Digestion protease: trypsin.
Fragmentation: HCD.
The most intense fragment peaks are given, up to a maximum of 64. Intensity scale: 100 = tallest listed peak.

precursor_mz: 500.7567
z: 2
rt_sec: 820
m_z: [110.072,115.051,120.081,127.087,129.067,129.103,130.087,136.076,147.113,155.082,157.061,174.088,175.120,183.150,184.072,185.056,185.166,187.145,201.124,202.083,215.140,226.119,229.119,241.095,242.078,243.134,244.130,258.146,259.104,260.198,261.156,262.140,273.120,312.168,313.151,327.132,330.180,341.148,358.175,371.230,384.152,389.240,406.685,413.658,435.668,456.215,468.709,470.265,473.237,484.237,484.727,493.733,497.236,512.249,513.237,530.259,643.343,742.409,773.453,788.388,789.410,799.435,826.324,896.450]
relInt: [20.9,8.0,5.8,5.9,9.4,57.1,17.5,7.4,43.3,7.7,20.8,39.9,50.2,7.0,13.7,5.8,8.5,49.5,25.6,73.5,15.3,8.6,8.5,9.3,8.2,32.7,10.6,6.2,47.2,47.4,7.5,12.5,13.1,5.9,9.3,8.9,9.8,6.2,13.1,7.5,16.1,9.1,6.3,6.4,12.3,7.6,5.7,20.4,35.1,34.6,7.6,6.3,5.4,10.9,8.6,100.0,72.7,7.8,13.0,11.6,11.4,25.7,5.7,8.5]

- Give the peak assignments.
  147.113,y1
262.140,y2
473.237,y4
530.259,y5
643.343,y6
742.409,y7
799.435,y8
202.083,b2
259.104,b3
358.175,b4
129.103,y1-H2O
130.087,y1-NH3
244.130,y2-H2O
456.215,y4-NH3
512.249,y5-H2O
513.237,y5-NH3
184.072,b2-H2O
185.056,b2-NH3
241.095,b3-H2O
242.078,b3-NH3
341.148,b4-NH3
174.088,a2
330.180,a4
127.087,GP-CO internal
155.082,GP internal
327.132,PND internal
384.152,GPND internal

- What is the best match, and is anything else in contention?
  NSGVIGPNDK (near certain)

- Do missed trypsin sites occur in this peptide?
  The peptide contains none.

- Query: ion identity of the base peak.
  The m/z 530.259 peak is y5, meaning the last 5 residues (GPNDK), charge 1+.